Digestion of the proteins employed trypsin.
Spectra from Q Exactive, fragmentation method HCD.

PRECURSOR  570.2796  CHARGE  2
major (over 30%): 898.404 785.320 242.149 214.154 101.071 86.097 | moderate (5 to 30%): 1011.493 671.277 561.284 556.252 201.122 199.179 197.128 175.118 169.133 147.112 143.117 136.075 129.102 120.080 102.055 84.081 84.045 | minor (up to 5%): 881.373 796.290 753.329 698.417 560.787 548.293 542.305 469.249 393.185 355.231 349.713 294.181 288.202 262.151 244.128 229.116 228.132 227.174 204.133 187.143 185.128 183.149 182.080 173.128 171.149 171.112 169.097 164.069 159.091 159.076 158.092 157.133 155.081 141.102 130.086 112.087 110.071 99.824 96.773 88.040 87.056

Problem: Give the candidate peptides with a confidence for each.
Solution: (cam)-ALINDYMSR
Confidence in the match: 85%
Other candidates: anything else - 15%

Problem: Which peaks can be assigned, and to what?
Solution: 214.154 a2, 86.097 Imm-L/I, 898.404 y7, 242.149 b2, 785.320 y6, 101.071 a1, 175.118 y1, 556.252 y4, 136.075 Imm-Y, 671.277 y5, 199.179 LI-CO internal, 1011.493 y8, 87.056 Imm-N, 227.174 LI internal, 881.373 y7-NH3, 228.132 IN internal, 393.185 y3, 262.151 y2, 158.092 y1-NH3, 355.231 b3, 88.040 Imm-D, 112.087 Imm-R-NH3

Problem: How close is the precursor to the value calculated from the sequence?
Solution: Theoretical m/z 570.2793; mass error +0.5 ppm.

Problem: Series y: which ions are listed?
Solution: y1, y2, y3, y4, y5, y6, y7 and y8.

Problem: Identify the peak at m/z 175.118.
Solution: The peak at m/z 175.118 is y1: the last residue (R), charge 1+.